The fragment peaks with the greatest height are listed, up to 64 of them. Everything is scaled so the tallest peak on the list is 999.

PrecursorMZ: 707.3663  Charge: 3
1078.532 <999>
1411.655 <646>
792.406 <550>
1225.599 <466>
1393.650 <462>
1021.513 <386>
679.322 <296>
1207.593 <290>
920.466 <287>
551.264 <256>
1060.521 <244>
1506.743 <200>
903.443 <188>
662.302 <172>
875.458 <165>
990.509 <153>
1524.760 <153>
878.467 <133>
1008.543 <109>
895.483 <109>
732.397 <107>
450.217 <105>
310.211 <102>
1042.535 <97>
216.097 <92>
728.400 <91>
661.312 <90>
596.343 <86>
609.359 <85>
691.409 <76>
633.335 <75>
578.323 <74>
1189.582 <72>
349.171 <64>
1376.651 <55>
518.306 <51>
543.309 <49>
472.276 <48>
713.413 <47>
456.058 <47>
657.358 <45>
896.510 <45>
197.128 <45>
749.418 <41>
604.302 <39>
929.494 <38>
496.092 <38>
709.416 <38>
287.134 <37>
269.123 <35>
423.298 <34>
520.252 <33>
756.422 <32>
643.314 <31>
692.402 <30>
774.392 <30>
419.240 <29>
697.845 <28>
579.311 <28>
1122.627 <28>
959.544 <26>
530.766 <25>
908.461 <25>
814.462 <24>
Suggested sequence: NTAPVLLGEFGTQLQTTSDK 99%
Modified residues: none; Chemical formula: C92H150N24O33; Precursor mass error: -1.2 ppm; Share of listed intensity explained: 80%; Bond coverage: 13 of 19; From protein: Endoglucanase (cel, A0AAI9EL30); Order taken from the database: N1-T2, P4-L6, G8-E9, S18-K20
Ion assignments: [(197.128, "int(PV)"), (216.097, "b2+"), (269.123, "b3-H2O+"), (287.134, "b3+"), (310.211, "int(PVL)"), (349.171, "y3+"), (423.298, "int(PVLL)"), (450.217, "y4+"), (530.766, "y10-H2O++"), (551.264, "y5+"), (578.323, "b6-H2O+"), (579.311, "b6-NH3+"), (596.343, "b6+"), (604.302, "y11-H2O++"), (609.359, "int(PVLLGE)"), (661.312, "y6-H2O+"), (662.302, "y6-NH3+"), (679.322, "y6+"), (691.409, "b7-H2O+"), (709.416, "b7+"), (749.418, "b8-NH3+"), (774.392, "y7-H2O+"), (792.406, "y7+"), (895.483, "b9+"), (903.443, "y8-NH3+"), (920.466, "y8+"), (1021.513, "y9+"), (1060.521, "y10-H2O+"), (1078.532, "y10+"), (1207.593, "y11-H2O+"), (1225.599, "y11+"), (1393.650, "y13-H2O+"), (1411.655, "y13+"), (1506.743, "y14-H2O+"), (1524.760, "y14+")]

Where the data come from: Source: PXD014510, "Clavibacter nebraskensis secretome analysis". Sample: Clavibacter nebraskensis NCPPB 2581. Conditions of this sample: material: bacterial secretome; strain: DOAB232 (weakly aggressive); medium: tomato xylem sap (non-host). The proteins were cleaved with trypsin. Which instrument? Q Exactive.